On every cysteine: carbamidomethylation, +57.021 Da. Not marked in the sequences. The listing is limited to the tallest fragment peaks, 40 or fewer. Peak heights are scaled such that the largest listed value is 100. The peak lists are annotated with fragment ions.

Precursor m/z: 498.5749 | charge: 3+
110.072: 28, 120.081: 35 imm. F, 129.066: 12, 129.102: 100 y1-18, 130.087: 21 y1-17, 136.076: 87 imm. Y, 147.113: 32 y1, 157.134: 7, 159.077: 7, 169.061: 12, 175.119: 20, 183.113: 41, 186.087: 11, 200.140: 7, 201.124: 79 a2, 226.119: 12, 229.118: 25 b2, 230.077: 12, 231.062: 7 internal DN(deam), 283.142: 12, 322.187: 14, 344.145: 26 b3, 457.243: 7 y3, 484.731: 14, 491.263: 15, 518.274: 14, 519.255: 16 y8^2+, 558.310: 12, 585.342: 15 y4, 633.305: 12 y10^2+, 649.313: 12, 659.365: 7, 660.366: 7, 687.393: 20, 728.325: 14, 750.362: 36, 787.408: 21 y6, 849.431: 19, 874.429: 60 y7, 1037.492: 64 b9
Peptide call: LDN(deam)IYSSDKFYK, 0.99
Modified residues: deamidation on N3
Formula: C69H100N14O23
Matched intensity: 63%
Backbone bonds with an ion: 8 of 11
From protein: Apolipoprotein B-100 (APOB, P04114)
Taxon: Homo sapiens
Order taken from the database: L1-D2, S7-D8, F10-Y11

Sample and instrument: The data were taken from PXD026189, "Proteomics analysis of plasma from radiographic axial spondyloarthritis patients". The sample analysed here came from Homo sapiens. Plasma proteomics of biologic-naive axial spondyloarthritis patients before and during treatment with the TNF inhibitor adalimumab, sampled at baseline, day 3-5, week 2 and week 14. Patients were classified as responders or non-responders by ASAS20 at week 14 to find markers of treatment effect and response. Sample details: material: depleted plasma; time: baseline; treatment: none (pre-treatment); clinical group: axial spondyloarthritis, responder. Digest: trypsin. The instrument used was Q Exactive HF.